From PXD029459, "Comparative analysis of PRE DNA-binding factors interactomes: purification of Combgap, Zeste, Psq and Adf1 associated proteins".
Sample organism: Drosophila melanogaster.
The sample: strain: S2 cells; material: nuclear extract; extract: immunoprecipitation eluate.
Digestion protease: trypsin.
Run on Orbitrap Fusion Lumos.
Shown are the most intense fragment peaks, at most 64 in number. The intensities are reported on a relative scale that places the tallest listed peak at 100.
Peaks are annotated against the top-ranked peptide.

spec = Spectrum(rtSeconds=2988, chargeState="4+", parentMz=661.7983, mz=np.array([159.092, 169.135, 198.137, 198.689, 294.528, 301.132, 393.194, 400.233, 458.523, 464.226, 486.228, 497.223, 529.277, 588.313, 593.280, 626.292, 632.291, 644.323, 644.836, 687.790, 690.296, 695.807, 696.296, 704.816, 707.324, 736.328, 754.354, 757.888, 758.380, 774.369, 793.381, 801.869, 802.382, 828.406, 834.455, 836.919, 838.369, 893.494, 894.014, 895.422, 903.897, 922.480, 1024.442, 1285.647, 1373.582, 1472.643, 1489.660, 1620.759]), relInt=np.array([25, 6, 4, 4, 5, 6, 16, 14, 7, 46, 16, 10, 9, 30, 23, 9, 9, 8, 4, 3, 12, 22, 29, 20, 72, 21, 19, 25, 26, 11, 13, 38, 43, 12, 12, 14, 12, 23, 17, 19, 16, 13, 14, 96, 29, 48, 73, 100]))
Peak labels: 159.092 [Imm-W], 301.132 [int(YH)], 393.194 [y3], 400.233 [y4-64], 464.226 [y4], 529.277 [y5-64], 593.280 [y5], 690.296 [y6-17], 695.807 [b11-18^2], 696.296 [b11-17^2], 704.816 [b11^2], 707.324 [y6], 754.354 [b12^2], 801.869 [b13-18^2], 802.382 [b13-17^2], 838.369 [y7], 895.422 [b14-17^2], 1024.442 [y8], 1489.660 [b12-18], 1620.759 [b13]
Shortlist: {"QSYVNHDYYHTVLWMNEAM[Oxidation]AR": 0.90}
Modified residues: oxidation on M19
Formula: C117H166N32O35S2
Calculated monoisotopic mass: 2643.1635 Da
Precursor error: +0.2 ppm
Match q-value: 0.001
Neutral mass: 2643.164 Da
Residues the ladder does not order: Q1-T11, M19-R21